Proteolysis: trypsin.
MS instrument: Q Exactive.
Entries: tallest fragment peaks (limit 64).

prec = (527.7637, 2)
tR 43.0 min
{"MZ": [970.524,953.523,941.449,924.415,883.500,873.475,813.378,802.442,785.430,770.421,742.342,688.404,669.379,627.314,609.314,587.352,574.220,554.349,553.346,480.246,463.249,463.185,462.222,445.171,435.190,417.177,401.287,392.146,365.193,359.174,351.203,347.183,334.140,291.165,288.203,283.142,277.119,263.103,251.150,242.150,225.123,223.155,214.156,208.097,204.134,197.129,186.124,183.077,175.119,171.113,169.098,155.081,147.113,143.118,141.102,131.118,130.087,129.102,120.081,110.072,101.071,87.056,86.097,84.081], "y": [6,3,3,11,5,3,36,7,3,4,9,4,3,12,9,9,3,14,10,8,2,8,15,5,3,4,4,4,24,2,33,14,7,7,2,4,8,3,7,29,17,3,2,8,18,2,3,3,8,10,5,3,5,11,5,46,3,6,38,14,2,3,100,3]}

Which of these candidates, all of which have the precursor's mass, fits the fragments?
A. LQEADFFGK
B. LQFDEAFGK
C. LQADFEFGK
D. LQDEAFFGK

(C)
Matched ions (b and y): 6 for A, 6 for B, 8 for C and 6 for D.

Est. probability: 99%
Peaks accounted for: 84.081 [immonium K-NH3] | 86.097 [immonium L/I] | 101.071 [immonium Q] | 120.081 [immonium F] | 129.102 [y1-H2O] | 130.087 [y1-NH3] | 147.113 [y1] | 186.124 [y2-H2O] | 204.134 [y2] | 214.156 [a2] | 225.123 [b2-NH3] | 242.150 [b2] | 263.103 [internal DF] | 277.119 [internal FE] | 334.140 [internal ADF] | 351.203 [y3] | 392.146 [internal DFE] | 462.222 [y8-H2O++] | 463.185 [internal ADFE] | 480.246 [y4] | 627.314 [y5] | 742.342 [y6] | 813.378 [y7] | 924.415 [y8-NH3]